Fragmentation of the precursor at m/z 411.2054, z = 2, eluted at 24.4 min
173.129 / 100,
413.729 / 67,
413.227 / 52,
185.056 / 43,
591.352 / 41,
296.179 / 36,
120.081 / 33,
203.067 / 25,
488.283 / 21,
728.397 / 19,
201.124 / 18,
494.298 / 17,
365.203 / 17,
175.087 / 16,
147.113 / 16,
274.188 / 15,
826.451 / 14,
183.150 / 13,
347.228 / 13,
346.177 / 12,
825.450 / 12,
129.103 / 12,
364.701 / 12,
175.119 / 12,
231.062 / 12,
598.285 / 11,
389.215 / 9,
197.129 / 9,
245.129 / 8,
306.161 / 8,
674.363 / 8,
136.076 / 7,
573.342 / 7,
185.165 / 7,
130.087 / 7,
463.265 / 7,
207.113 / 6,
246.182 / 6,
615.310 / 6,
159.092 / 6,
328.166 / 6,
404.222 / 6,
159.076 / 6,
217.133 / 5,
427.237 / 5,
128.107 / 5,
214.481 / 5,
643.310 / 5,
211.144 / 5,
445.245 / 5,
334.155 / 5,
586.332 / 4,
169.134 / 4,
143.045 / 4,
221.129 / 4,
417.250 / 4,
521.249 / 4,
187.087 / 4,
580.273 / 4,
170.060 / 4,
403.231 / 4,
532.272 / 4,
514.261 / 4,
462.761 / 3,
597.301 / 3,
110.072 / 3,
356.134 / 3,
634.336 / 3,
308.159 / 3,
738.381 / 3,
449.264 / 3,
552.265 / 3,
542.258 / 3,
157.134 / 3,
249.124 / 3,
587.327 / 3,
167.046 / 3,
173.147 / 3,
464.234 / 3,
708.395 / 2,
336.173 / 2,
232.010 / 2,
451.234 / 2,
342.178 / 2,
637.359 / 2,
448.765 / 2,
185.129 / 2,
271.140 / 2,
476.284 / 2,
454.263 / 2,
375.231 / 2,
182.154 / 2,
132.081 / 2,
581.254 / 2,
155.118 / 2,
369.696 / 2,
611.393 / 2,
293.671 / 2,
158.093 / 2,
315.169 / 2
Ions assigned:
120.081 immonium F
129.103 y1-H2O
130.087 y1-NH3
147.113 y1
203.067 a2
231.062 b2
246.182 y2
296.179 y5^2+
328.166 int PFT-H2O
346.177 int PFT
347.228 y3
445.245 int PFTV
476.284 y4-H2O
494.298 y4
573.342 y5-H2O
591.352 y5
Peptide call: DDPFTVK [confident]
Modifications: none
Elemental formula: C37H56N8O13
Theoretical neutral mass: 820.3967 Da
Error: -0.5 ppm
Matched intensity: 26%
Backbone bonds with an ion: 5 of 6
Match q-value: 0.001
Species: Danio rerio
Measured neutral mass: 820.396 Da
Order taken from the database: none

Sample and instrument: Sample species: Danio rerio. Experimental condition: material: gastrointestinal tract. enzyme=trypsin. Mass spectrometer: Q Exactive HF. Fragmentation method: HCD.